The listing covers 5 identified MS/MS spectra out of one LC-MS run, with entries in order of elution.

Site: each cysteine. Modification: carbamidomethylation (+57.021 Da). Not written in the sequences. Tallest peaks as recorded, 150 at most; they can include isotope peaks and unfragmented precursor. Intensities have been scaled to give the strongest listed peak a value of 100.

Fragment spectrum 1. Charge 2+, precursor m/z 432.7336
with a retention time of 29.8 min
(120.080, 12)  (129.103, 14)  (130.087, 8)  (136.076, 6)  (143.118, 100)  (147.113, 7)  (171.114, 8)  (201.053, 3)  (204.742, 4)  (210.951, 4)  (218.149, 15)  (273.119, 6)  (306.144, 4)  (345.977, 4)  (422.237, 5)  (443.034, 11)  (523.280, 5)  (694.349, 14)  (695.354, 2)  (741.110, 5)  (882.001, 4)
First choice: GLGNTGFAK - firm, 99%
Ions assigned: 120.080 (F immonium), 129.103 (y1-H2O), 130.087 (y1-NH3), 143.118 (a2), 147.113 (y1), 171.114 (b2), 218.149 (y2), 273.119 (internal GNT), 306.144 (internal TGF), 422.237 (y4), 523.280 (y5), 694.349 (y7), 695.354 (y7 isotope)

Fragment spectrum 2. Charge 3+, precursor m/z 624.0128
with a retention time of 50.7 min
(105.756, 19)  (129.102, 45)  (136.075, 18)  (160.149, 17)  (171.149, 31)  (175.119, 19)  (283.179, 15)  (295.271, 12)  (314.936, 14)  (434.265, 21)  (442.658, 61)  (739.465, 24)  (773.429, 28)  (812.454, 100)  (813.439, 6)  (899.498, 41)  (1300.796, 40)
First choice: KLAAQFNPTSPGQELLR - good, 90%
Ions assigned: 175.119 (y1), 773.429 (b7), 812.454 (y7), 899.498 (y8)

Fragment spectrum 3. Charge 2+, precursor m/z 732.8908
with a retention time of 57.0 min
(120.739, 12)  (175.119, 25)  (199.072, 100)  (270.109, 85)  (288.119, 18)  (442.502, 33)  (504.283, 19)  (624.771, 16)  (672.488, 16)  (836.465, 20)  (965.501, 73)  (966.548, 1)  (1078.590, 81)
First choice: DTAVIETGVQYLR - good, 90%
Ions assigned: 175.119 (y1), 199.072 (b2-H2O), 270.109 (b3-H2O), 288.119 (b3), 504.283 (internal VQYL), 836.465 (y7), 965.501 (y8), 1078.590 (y9)

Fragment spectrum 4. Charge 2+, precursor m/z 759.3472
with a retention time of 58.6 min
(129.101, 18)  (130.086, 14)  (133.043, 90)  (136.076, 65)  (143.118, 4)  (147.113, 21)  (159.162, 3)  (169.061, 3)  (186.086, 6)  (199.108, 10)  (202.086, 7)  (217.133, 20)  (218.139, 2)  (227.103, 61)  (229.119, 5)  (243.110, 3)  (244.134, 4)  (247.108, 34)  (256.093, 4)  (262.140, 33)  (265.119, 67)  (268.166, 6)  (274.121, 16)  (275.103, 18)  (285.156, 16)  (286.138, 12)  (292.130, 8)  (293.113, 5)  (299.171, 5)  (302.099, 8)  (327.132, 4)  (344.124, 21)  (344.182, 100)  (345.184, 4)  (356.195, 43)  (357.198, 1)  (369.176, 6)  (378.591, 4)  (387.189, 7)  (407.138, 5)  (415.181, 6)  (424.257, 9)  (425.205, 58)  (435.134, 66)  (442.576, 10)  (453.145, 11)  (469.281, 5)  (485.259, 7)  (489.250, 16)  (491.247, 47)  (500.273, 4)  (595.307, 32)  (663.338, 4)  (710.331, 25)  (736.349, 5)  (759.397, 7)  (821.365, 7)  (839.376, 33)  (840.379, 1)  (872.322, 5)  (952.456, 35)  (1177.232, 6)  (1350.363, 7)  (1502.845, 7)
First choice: EYCLLEDGLYDK - firm, 99%
Ions assigned: 129.101 (y1-H2O), 130.086 (y1-NH3), 133.043 (C(cam) immonium), 136.076 (Y immonium), 147.113 (y1), 262.140 (y2), 265.119 (a2), 274.121 (internal CL), 275.103 (b2-H2O), 286.138 (internal DGL), 293.113 (b2), 302.099 (internal EDG), 415.181 (internal LEDG), 425.205 (y3), 435.134 (b3-H2O), 453.145 (b3), 595.307 (y5), 710.331 (y6), 821.365 (y7-H2O), 839.376 (y7), 840.379 (y7 isotope), 952.456 (y8)

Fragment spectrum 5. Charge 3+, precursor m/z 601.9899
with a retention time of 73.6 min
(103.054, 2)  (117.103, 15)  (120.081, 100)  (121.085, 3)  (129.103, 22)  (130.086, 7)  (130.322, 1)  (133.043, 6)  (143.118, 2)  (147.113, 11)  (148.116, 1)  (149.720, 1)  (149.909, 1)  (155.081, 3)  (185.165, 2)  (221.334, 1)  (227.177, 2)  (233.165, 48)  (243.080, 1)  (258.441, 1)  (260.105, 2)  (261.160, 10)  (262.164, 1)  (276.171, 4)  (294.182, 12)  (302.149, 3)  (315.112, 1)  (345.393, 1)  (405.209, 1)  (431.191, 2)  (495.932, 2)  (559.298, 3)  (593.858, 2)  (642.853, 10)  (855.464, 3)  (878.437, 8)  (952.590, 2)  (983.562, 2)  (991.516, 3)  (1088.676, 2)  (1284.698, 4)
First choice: FIVCPGFKFETAIFK - good, 90%
Ions assigned: 120.081 (F immonium), 121.085 (F immonium isotope), 129.103 (y1-H2O), 130.086 (y1-NH3), 133.043 (C(cam) immonium), 147.113 (y1), 148.116 (y1 isotope), 155.081 (internal PG), 233.165 (a2), 260.105 (internal VC), 261.160 (b2), 262.164 (b2 isotope), 276.171 (y2-H2O), 294.182 (y2), 302.149 (internal PGF), 315.112 (internal CPG), 642.853 (y11²⁺), 855.464 (y7), 983.562 (y8), 1284.698 (y11)

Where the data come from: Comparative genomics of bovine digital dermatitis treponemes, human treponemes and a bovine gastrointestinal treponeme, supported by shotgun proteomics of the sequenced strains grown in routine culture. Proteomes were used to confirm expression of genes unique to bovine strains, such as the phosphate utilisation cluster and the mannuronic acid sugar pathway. Conditions of this sample: material: cell pellet. Protease used: trypsin. These spectra were measured on Q Exactive.